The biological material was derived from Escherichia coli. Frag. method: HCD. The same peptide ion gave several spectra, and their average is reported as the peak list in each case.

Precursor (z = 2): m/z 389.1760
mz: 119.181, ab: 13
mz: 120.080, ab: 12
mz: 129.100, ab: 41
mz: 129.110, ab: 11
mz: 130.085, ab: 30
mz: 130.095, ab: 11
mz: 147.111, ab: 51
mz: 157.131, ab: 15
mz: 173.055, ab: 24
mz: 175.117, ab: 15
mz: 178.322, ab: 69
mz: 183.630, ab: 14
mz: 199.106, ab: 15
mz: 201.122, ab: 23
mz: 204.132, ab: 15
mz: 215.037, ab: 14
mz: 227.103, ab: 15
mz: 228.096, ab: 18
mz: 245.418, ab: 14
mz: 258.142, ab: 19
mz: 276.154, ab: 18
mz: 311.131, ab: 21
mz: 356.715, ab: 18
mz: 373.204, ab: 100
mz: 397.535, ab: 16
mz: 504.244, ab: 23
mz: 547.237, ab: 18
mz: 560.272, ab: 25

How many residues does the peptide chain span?
Peptide length = 7 residues.

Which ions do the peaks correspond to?
| m/z | ion |
|---|---|
| 147.111 | y1 |
| 276.154 | y2 |
| 373.204 | y3 |
| 504.244 | y4 |
| 173.055 | b2 |
| 129.100 | y1-H2O |
| 130.085 | y1-NH3 |
| 258.142 | y2-H2O |

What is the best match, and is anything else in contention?
DGTMPEK (0.99)

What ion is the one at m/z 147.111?
The peak at m/z 147.111 comes from y1, that is, the last residue (K), charge 1+.

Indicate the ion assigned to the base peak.
The peak at m/z 373.204 belongs to y3, i.e. the last 3 residues (PEK), charge 1+.